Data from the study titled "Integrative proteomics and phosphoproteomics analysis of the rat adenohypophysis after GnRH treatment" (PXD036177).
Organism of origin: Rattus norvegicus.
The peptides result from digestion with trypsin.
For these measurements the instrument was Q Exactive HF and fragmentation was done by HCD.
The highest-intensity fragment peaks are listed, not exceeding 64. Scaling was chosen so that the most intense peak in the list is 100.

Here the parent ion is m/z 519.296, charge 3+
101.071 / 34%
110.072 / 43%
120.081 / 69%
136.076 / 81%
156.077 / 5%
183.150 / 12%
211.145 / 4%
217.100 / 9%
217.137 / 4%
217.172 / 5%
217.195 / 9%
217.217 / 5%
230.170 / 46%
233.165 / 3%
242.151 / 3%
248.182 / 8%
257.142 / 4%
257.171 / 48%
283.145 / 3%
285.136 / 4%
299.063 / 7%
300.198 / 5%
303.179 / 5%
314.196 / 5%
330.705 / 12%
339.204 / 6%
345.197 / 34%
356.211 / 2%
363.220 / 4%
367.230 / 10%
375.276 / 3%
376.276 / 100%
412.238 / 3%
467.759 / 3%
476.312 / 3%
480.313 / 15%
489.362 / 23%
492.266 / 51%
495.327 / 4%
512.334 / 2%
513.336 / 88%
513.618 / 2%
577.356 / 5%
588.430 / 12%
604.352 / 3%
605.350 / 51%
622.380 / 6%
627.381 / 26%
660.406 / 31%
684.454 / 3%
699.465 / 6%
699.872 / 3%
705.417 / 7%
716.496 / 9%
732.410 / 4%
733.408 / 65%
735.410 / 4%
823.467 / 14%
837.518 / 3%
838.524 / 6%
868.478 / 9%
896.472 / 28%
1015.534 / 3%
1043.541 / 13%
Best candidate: [TMT6plex]-N[Deamidated]FIQYFHK[TMT6plex] (confidence 99%)
PTMs: a TMT 6/10/11-plex tag on the N-terminus, deamidation on N1 and a TMT 6/10/11-plex tag on K8
Chemical formula: C70[13C]8H112N14[15N]2O17
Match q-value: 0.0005
Protein match: Eukaryotic translation initiation factor 3 subunit L (Eif3l, A0A8I5ZLD0)
Species: Rattus norvegicus
Measured neutral mass: 1554.866 Da
Order not fixed by the main ion series: none
Matched peaks: 101.071 = immonium Q, 110.072 = immonium H, 120.081 = immonium F, 136.076 = immonium Y, 230.170 = cleaved tag, 242.151 = int. IQ, 257.142 = int. FH-CO, 257.171 = y(2)²⁺, 285.136 = int. FH, 330.705 = y(3)²⁺, 345.197 = b(1), 376.276 = y(1), 412.238 = y(4)²⁺, 492.266 = b(2), 495.327 = y(2)-H2O, 513.336 = y(2), 513.618 = precursor-NH3³⁺, 577.356 = a(3), 605.350 = b(3), 660.406 = y(3), 705.417 = a(4), 733.408 = b(4), 823.467 = y(4), 868.478 = a(5), 896.472 = b(5), 1043.541 = b(6)